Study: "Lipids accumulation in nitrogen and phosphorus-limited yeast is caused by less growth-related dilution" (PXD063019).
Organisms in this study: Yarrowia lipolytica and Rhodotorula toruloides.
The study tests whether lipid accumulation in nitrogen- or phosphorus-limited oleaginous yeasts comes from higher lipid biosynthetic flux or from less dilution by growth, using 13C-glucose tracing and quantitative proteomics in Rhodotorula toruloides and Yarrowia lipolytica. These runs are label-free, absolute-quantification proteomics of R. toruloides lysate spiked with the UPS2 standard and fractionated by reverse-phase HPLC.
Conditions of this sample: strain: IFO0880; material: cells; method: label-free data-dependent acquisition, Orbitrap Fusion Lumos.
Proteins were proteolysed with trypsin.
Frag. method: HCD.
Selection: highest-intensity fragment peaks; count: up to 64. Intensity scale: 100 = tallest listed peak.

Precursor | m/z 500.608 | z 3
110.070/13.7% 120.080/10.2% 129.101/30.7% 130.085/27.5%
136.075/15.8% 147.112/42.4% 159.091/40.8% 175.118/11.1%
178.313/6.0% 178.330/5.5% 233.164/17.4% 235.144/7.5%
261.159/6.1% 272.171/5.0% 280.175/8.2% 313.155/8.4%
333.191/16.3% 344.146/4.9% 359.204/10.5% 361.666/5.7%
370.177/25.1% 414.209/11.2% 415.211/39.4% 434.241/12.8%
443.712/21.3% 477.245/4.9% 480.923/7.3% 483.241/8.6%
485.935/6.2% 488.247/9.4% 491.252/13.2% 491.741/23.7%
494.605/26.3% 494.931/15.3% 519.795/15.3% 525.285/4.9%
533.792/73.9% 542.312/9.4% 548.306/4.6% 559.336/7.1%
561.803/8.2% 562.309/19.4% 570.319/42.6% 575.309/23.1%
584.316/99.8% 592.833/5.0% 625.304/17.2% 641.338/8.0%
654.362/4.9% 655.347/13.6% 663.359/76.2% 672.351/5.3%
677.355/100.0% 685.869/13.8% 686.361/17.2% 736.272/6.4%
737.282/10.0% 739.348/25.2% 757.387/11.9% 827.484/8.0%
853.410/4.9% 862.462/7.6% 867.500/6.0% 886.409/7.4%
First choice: RFVRPSPPETWK (0.99)
Formula: C70H106N20O17; Theoretical neutral mass: 1498.8045 Da; Share of listed intensity explained: 55%; Bonds covered: 6 of 11; Stretches of unproven order: F2-R4, P5-S6, P7-E9
Assignments: 147.112 is y1, 333.191 is y2, 434.241 is y3, 757.387 is y6, 672.351 is y11++, 559.336 is b4, 280.175 is b4++, 533.792 is b9++, 584.316 is b10++, 677.355 is b11++, 129.101 is y1-H2O, 130.085 is y1-NH3, 663.359 is y11-H2O++, 542.312 is b4-NH3, 525.285 is b9-NH3++, 575.309 is b10-H2O++, 494.605 is precursor-H2O+++, 494.931 is precursor-NH3+++, 120.080 is immonium F, 159.091 is immonium W